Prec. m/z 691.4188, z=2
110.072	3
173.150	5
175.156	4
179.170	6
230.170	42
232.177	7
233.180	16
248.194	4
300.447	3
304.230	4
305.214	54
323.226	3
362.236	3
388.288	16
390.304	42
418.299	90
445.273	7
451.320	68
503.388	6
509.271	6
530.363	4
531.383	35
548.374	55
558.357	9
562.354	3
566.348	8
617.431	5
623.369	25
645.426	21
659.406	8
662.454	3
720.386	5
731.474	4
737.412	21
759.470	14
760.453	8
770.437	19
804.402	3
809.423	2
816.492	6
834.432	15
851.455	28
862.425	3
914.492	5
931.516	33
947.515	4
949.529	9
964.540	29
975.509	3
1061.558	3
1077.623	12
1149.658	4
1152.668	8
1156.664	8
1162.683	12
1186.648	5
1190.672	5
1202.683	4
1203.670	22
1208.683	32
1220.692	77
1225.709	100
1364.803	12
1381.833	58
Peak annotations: 451.320 -> y1, 566.348 -> y2, 623.369 -> y3, 737.412 -> y4, 851.455 -> y5, 964.540 -> y6, 418.299 -> b1, 531.383 -> b2, 645.426 -> b3, 759.470 -> b4, 816.492 -> b5, 931.516 -> b6, 720.386 -> y4-NH3, 834.432 -> y5-NH3, 947.515 -> y6-NH3, 914.492 -> b6-NH3, 390.304 -> a1, 503.388 -> a2, 617.431 -> a3, 731.474 -> a4, 1381.833 -> precursor, 305.214 -> cleaved tag
Peptide: (tmtpro)-LLNNGDK(tmtpro)
Conf.: firm
Elemental formula: C48[13C]14H106N12[15N]4O18
Theoretical neutral mass: 1380.8222 Da
Intensity explained: 51%
Bond coverage: 6 of 6
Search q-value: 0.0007
Source protein: NADH dehydrogenase [ubiquinone] iron-sulfur protein 8, mitochondrial (NDUFS8, O00217)
Position in protein: 188-194
Taxon: Homo sapiens
Residues the ladder does not order: none

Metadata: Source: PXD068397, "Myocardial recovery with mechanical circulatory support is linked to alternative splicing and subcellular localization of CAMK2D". Organism(s): Homo sapiens. Digested with trypsin. Which instrument? Q Exactive HF-X. Processing: isotope clusters collapsed and converted to charge 1; other peaks left as measured.